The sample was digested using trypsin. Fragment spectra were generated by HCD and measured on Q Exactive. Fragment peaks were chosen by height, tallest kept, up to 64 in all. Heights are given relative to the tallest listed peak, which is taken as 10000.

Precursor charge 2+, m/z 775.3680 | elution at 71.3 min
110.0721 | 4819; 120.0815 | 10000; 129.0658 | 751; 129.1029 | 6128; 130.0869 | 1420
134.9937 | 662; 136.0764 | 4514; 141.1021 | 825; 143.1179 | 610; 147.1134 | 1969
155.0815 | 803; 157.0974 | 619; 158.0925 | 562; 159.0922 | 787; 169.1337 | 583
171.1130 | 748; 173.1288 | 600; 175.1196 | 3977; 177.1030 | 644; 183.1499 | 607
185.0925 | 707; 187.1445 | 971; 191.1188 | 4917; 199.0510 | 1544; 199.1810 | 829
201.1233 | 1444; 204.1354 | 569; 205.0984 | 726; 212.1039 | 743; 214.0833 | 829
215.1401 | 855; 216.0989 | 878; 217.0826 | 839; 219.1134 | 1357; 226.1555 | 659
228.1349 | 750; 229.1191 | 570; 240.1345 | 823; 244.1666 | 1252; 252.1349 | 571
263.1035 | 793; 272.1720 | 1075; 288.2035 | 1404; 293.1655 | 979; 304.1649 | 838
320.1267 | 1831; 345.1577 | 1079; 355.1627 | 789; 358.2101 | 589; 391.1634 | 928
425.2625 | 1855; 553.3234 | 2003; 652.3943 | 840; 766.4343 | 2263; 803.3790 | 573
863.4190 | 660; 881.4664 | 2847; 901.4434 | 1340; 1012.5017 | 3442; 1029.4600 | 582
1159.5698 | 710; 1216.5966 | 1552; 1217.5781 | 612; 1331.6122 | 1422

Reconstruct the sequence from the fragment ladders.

Precursor m/z 775.3680, charge 2+, neutral mass 1548.721 Da.

y series from the C-terminal end, starting value H2O + H+ (19.018):
y1 175.1196: +156.1018 = R
y2 288.2035: +113.0839 = L/I
y3 425.2625: +137.0590 = H
y4 553.3234: +128.0609 = Q
y5 652.3943: +99.0709 = V
y6 766.4343: +114.0400 = N
y7 881.4664: +115.0321 = a gap consistent with D
y8 1012.5017: +131.0353 = M
y9 1159.5698: +147.0681 = F
y10 1216.5966: +57.0268 = G
y11 1331.6122: +115.0156 = D
Last y -> MH+ (whole peptide): 218.12 = a gap consistent with A + F

Start at 1.007 (a proton) and follow the b series from the N-terminus:
b2 219.1134: +218.1061 = a gap consistent with A + F
b4 391.1634: +172.0500 = a gap consistent with D + G

The steps fix <gap 218.1061>DGFM<gap 115.0321>NVQHLR, where a mass stands for residues that they leave open. L stands for leucine or isoleucine, which have the same mass.

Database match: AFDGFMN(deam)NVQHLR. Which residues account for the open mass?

AF accounts for the 218.1061 gap (calc. 218.106).
N(deam) accounts for the 115.0321 gap (calc. 115.027).
The whole peptide comes to 1548.714 Da, against 1548.721 measured.

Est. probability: 0.98
Marked peaks: y1 at 175.1196, y2 at 288.2035, y3 at 425.2625, y4 at 553.3234, y5 at 652.3943, y6 at 766.4343, y7 at 881.4664, y8 at 1012.5017, y9 at 1159.5698, y10 at 1216.5966, y11 at 1331.6122, b2 at 219.1134, b4 at 391.1634, y1-NH3 at 158.0925, a2 at 191.1188, internal GF-CO at 177.1030, internal GF at 205.0984, internal VQ at 228.1349, internal FD at 263.1035, internal FDG at 320.1267, H immonium at 110.0721, F immonium at 120.0815